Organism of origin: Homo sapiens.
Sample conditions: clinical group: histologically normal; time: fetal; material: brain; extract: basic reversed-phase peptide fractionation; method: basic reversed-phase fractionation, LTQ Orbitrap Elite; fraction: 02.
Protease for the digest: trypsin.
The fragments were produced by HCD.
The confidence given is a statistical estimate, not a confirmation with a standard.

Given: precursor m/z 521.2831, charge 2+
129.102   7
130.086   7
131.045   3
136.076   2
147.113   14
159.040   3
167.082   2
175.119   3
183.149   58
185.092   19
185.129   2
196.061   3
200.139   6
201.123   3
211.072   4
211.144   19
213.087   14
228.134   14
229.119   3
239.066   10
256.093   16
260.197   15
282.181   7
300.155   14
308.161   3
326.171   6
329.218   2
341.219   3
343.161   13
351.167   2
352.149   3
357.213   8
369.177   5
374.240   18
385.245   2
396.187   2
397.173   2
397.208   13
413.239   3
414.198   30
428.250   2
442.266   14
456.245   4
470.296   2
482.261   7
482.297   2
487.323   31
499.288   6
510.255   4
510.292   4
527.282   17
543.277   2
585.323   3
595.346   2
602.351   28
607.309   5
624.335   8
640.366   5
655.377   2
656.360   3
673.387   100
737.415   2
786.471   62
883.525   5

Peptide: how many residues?
The peptide has 9 residues.

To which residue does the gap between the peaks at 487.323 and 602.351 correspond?
A gap of 115.028 fits aspartate (D), residue mass 115.027.

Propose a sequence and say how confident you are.
[Carbamyl]-DPLADLNIK (firm, 99%)

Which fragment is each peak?
y1-H2O = 129.102, y1-NH3 = 130.086, a1 = 131.045, y1 = 147.113, b1 = 159.040, internal-PL-CO = 183.149, internal-LA = 185.129, internal-LN-CO = 200.139, internal-DL-CO = 201.123, internal-PL = 211.144, internal-LN = 228.134, internal-DL = 229.119, b2 = 256.093, y2 = 260.197, internal-PLA = 282.181, internal-LAD = 300.155, internal-LNI = 341.219, internal-DLN = 343.161, b3-H2O = 351.167, y3-NH3 = 357.213, b3 = 369.177, y3 = 374.240, internal-PLAD = 397.208, internal-LADL = 413.239, internal-ADLN = 414.198, y8²⁺ = 442.266, internal-DLNI = 456.245, y4-NH3 = 470.296, y4 = 487.323, internal-PLADL = 510.292, y5-NH3 = 585.323, y5 = 602.351, internal-PLADLN = 624.335, y6-H2O = 655.377, y6-NH3 = 656.360, y6 = 673.387, y7 = 786.471, y8 = 883.525

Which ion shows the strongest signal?
Ion: y6. m/z: 673.387. Corresponds to the last 6 residues (ADLNIK), charge 1+.

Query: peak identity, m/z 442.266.
At m/z 442.266 the ion is y8²⁺, which denotes the last 8 residues (PLADLNIK), charge 2+.